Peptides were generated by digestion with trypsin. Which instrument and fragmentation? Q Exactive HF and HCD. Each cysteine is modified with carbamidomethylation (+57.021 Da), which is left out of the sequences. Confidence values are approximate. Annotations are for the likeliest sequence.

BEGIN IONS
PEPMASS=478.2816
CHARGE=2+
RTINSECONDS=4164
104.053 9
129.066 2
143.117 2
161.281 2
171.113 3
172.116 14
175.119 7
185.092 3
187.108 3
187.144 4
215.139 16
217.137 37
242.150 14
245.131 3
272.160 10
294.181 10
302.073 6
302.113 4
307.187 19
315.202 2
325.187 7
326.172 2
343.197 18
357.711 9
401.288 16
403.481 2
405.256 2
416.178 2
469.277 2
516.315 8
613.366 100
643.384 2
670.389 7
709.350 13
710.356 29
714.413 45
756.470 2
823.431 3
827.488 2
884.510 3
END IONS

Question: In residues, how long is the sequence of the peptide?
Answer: 9 residues.

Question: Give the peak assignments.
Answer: y1+ at 175.119, y3+ at 401.288, y4+ at 516.315, y5+ at 613.366, y5++ at 307.187, y6+ at 714.413, y6++ at 357.711, y7+ at 827.488, y8+ at 884.510, b2+ at 129.066, b3+ at 242.150, b4+ at 343.197, b4-H2O+ at 325.187, a4+ at 315.202, parent-H2O++ at 469.277, GI-CO internal at 143.117, GI internal at 171.113, IT-CO internal at 187.144, IT internal at 215.139, GIT internal at 272.160, PDL internal at 326.172

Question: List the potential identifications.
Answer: AGITPDLIR
Confidence: 0.99

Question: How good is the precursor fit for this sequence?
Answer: The theoretical m/z is 478.2822, which gives an error of -1.2 ppm.

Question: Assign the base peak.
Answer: The m/z 613.366 peak is y5+, meaning the last 5 residues (PDLIR), charge 1+.

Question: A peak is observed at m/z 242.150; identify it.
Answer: m/z 242.150 is labelled b3+, which refers to the first 3 residues (AGI), charge 1+.